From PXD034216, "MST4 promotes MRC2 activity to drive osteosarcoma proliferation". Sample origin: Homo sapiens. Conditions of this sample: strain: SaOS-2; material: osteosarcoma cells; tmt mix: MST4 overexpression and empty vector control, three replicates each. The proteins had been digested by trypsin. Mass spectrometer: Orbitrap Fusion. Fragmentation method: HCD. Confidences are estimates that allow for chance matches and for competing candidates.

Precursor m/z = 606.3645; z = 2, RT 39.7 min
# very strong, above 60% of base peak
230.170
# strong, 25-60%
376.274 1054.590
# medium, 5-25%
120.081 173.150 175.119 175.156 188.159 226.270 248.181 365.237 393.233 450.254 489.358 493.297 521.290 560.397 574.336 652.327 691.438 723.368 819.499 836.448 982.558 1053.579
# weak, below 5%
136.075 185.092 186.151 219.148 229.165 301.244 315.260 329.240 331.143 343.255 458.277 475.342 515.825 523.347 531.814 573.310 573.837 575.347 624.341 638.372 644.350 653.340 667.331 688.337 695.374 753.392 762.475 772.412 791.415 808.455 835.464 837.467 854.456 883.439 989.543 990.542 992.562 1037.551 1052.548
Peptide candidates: {"[TMT6plex]-YGAMALK[TMT6plex]": 0.99}
Modified residues: a TMT 6/10/11-plex tag on the N-terminus and a TMT 6/10/11-plex tag on K7 | Elemental formula: C50[13C]8H96N10[15N]2O13S | Matched intensity: 56% | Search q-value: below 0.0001 | Protein: tRNA (guanine(26)-N(2))-dimethyltransferase (TRMT1, Q9NXH9) | Location: 277-283 | Observed mass: 1210.714 Da
Peaks accounted for: Y immonium 136.08 | tag ion 230.17 | GAMA internal 331.14 | a1+ 365.24 | y1+ 376.27 | b1+ 393.23 | b2+ 450.25 | y2+ 489.36 | a3+ 493.30 | b3+ 521.29 | y3+ 560.40 | b4+ 652.33 | y4+ 691.44 | a5+ 695.37 | b5+ 723.37 | y5+ 762.48 | a6+ 808.46 | y6+ 819.50 | b6+ 836.45